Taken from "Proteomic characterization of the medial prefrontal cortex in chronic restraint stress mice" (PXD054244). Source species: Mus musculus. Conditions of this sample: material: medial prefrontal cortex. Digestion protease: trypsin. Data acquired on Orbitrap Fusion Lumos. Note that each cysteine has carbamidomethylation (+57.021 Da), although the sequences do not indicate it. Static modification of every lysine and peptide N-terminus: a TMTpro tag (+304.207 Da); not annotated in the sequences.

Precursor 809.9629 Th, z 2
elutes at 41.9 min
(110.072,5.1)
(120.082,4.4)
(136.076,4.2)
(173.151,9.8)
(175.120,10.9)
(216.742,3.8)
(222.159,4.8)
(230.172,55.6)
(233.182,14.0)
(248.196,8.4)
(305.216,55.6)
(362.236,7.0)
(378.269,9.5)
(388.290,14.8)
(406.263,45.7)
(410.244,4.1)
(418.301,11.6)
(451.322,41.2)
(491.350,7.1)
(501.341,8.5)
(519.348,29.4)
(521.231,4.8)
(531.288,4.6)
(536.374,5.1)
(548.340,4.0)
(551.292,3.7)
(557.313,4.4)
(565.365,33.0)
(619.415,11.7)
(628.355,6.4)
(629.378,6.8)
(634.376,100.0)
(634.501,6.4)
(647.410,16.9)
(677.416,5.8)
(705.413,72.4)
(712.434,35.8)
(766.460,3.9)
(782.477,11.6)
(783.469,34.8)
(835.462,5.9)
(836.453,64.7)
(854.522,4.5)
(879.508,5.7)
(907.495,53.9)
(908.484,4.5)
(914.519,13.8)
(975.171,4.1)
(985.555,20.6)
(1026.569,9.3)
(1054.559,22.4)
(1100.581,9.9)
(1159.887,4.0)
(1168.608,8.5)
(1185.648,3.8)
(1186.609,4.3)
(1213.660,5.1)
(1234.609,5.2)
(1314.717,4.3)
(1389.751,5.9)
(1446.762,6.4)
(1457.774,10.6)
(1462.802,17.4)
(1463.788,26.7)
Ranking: {"TLDAMAFNK": "99%"}
Chemical formula: C60[13C]14H121N13[15N]4O20S
Intensity explained: 66%
Backbone bonds with an ion: 8 of 8
Protein's organism: Mus musculus
Precursor neutral mass: 1617.911 Da
Assignments: 634.38 -> b3+, 705.41 -> b4+, 836.45 -> b5+, 305.22 -> intact tag, 907.50 -> b6+, 406.26 -> b1+, 451.32 -> y1+, 712.43 -> y3+, 783.47 -> y4+, 565.37 -> y2+, 519.35 -> b2+, 1054.56 -> b7+, 985.56 -> y6+, 914.52 -> y5+, 1100.58 -> y7+, 378.27 -> a1+, 1026.57 -> a7+, 501.34 -> b2-H2O+, 1168.61 -> b8+, 491.35 -> a2+, 677.42 -> a4+, 1213.66 -> y8+, 120.08 -> imm F, 548.34 -> y2-NH3+